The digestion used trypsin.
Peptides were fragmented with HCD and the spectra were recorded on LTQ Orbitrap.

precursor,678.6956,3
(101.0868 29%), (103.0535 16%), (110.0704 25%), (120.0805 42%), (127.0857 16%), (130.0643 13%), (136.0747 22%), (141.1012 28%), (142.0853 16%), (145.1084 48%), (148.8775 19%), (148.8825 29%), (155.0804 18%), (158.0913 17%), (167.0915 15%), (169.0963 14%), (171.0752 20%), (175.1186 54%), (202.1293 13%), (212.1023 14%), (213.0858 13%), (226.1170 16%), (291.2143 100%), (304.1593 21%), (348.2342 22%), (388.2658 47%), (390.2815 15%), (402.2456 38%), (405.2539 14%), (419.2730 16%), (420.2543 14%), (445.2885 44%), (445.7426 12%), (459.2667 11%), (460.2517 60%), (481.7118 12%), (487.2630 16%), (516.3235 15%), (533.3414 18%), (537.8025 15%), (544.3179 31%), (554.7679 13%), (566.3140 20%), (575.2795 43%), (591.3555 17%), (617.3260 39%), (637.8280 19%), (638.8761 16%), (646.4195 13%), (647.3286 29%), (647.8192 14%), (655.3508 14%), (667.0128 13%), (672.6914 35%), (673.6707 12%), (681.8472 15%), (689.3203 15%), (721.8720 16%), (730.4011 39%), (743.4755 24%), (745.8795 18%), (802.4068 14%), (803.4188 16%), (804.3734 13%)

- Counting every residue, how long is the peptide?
  The peptide has 15 residues.

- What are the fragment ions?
  y(1)+ +R 175.12
y(4)+ +IQQ 544.32
y(6)+ +EE 802.41
y(7)++ +K[iTRAQ4plex] 537.80
y(8)++ +G 566.31
y(11)++ +NTI 730.40
b(3)+ +[iTRAQ4plex]-LSD 460.25
b(4)+ +D 575.28
b(5)+ +N 689.32
b(11)++ 745.88
y(1)-NH3+ 158.09
y(5)-H2O+ 655.35
precursor-H2O+++ 672.69
internal-GK[iTRAQ4plex]E 459.27
whole tag 145.11

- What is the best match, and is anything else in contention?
  [iTRAQ4plex]-LSDDNTIGK[iTRAQ4plex]EEIQQR
Assignment confidence: very high, 99%